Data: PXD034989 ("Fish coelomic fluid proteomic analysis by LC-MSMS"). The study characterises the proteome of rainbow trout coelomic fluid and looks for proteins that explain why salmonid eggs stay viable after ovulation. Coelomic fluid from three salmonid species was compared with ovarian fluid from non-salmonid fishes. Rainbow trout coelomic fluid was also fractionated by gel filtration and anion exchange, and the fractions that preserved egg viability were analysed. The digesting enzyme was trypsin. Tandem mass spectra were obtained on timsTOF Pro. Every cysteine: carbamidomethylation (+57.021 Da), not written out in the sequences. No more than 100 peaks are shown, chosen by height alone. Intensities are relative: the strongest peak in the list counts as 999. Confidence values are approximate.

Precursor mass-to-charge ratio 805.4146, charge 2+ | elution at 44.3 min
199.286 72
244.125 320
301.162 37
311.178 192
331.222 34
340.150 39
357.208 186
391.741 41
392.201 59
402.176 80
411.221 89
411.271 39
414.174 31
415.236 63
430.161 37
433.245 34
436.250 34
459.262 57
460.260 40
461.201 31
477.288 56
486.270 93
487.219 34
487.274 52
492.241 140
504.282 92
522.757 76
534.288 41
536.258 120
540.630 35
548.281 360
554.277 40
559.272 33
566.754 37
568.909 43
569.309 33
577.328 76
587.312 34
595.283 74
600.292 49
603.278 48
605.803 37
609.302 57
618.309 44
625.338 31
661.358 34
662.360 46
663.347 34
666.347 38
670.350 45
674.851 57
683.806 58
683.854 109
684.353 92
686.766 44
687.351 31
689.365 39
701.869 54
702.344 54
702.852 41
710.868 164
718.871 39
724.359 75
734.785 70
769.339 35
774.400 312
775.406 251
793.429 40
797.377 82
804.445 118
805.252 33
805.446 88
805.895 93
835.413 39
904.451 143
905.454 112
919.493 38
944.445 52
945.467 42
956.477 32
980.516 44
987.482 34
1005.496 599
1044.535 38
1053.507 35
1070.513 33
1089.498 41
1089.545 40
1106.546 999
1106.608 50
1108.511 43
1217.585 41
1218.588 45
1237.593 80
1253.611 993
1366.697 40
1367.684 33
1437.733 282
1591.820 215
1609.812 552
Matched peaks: 411.22 (y3), 548.28 (y4), 661.36 (y5), 904.45 (y7), 1005.50 (y8), 1106.55 (y9), 1253.61 (y10), 1366.70 (y11), 683.85 (y11^2), 1437.73 (y12), 244.13 (b3), 357.21 (b4), 504.28 (b5), 835.41 (b8), 987.48 (y8-H2O), 1089.50 (y9-NH3), 618.31 (y10-H2O^2), 674.85 (y11-H2O^2), 710.87 (y12-NH3^2), 486.27 (b5-H2O), 587.31 (b6-H2O), 1044.54 (b10-H2O), 1609.81 (parent), 402.18 (internal HTY), 433.25 (internal ALFT), 487.27 (b5-H2O+i), 684.35 (y11^2+i), 905.45 (y7+i)
Proposed peptide: TAALFTTENIHTYK
Certainty: 0.99
Formula: C73H112N18O23 | Error: -0.1 ppm | Matched intensity: 56% | Cleavages seen: 10 of 13 | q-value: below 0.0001